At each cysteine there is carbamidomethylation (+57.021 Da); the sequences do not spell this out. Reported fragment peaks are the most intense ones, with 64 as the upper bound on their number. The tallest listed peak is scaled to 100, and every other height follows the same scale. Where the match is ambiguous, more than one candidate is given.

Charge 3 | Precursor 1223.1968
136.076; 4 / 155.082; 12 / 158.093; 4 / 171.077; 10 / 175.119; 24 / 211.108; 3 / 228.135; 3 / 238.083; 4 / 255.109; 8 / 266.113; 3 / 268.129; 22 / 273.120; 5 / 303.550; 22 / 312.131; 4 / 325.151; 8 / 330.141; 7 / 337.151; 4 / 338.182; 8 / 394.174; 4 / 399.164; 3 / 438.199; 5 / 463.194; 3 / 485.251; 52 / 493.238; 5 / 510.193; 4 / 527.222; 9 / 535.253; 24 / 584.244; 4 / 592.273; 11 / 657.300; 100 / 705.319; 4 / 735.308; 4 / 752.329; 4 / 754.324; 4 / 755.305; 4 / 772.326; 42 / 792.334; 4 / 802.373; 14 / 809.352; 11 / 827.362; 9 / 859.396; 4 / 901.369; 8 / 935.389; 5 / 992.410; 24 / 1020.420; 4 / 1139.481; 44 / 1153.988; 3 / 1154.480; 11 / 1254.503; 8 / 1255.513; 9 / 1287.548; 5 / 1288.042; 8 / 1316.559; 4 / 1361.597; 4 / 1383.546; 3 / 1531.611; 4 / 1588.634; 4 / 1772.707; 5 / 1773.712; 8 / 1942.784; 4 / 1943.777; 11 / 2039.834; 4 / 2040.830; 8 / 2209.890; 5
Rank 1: GSQGSQGPAGPP(ox)GP(ox)PGPP(ox)GPP(ox)GPSGGGYDFGYDGDFYR (confidence 60%); GSQGSQGPAGPPGP(ox)P(ox)GPP(ox)GPP(ox)GPSGGGYDFGYDGDFYR (confidence 10%); something else (confidence 30%)
These differ only in where the modification sits.
Neutral mass: 3666.569 Da
Fragment matches (first sequence):
imm(Y) 136.076
int GP 155.082
y1-NH3 158.093
int P(ox)G 171.077
y1 175.119
int PP(ox) 211.108
b3-H2O 255.109
int GPP(ox) 268.129
b3 273.120
b4-H2O 312.131
int GPP(ox)G 325.151
b4 330.141
y2 338.182
b5-H2O 399.164
int P(ox)GP(ox)PG 438.199
y3 485.251
int PAGPP(ox)G 493.238
b6-H2O 527.222
int PP(ox)GP(ox)PG 535.253
b7-H2O 584.244
y5 657.300
b9-H2O 752.329
y6-H2O 754.324
y6-NH3 755.305
y6 772.326
b10-H2O 809.352
b10 827.362
y7 935.389
y8 992.410
y19++ 1020.420
y9 1139.481
y22++ 1153.988
y10 1254.503
y10 iso1 1255.513
y25++ 1287.548
y25++ iso1 1288.042
b16 1361.597
y13 1531.611
y14 1588.634
y16 1772.707
y16 iso1 1773.712
y18 1942.784
y19 2039.834
y19 iso1 2040.830
y21 2209.890

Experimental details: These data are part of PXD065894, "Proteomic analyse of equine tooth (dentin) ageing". Material from Equus caballus was analysed. Experimental condition: material: dentin. The protease here was trypsin. Analysis was carried out on Q Exactive HF.